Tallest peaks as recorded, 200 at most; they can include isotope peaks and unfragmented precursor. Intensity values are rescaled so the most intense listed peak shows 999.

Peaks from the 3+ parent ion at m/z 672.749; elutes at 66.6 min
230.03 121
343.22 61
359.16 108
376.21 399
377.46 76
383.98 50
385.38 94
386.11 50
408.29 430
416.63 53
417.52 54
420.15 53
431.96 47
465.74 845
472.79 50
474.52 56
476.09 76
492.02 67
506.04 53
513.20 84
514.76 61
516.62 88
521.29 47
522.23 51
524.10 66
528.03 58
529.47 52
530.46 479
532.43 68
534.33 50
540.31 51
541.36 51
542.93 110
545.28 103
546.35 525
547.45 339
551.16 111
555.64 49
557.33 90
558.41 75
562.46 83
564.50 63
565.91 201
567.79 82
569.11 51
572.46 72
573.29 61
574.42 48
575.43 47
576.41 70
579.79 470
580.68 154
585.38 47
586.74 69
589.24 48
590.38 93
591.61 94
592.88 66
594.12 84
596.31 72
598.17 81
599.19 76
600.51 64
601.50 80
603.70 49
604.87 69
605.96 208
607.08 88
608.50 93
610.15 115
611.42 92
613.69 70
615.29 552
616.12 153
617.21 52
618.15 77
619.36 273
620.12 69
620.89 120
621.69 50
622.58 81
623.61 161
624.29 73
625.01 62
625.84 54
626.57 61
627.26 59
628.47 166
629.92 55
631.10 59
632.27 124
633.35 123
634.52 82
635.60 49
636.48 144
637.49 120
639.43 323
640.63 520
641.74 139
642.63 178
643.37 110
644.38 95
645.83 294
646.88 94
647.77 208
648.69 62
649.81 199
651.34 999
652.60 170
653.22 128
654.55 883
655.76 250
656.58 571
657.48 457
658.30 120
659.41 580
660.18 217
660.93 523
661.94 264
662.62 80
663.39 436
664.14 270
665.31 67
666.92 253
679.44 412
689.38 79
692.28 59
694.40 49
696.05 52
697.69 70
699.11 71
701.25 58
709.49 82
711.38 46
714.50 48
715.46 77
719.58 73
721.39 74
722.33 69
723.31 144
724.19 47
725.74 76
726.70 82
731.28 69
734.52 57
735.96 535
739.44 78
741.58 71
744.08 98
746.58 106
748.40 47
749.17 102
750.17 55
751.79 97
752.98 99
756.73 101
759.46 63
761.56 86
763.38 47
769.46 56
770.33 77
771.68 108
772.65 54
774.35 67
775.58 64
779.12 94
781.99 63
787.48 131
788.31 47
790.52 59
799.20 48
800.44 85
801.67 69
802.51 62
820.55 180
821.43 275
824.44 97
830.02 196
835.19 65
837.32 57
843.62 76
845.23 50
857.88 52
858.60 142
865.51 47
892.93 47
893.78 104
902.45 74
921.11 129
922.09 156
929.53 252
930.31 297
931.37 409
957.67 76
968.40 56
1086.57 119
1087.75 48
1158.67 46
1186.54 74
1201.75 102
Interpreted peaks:
376.21,y1
546.35,y2
659.41,y3
787.48,y4
858.60,y5
957.67,y6
1086.57,y7
1201.75,y8
343.22,b1
408.29,b3++
465.74,b4++
530.46,b5++
1158.67,b6
579.79,b6++
615.29,b7++
679.44,b8++
735.96,b9++
666.92,parent-H2O+++
788.31,y4 isotope
1087.75,y7 isotope
Top candidate: (tmt)-LK(tmt)DDEVAQLK(ac)K(tmt) (99%)
PTMs: a TMT 6/10/11-plex tag on the N-terminus, a TMT 6/10/11-plex tag on K2, acetylation on K10 and a TMT 6/10/11-plex tag on K11
Theoretical neutral mass: 2015.2235 Da
Bonds covered: 9 of 10
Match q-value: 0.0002
Taxon: Homo sapiens
Residues whose order the peaks leave open: K2-D3

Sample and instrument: The biological source of the sample is Homo sapiens. Recorded for this sample: material: cells; health: high grade serous ovarian cancer; extract: acetyl-lysine peptide enrichment (acetylome); multiplexed conditions: cell line pairs (platinum-sensitive and resistant), carboplatin 8 h, 24 h or vehicle, plus bridge channel. The digestion used trypsin. Peptides were fragmented with CID and the spectra were recorded on Orbitrap Fusion. MS2 resolution: low (0.5 m/z tolerance).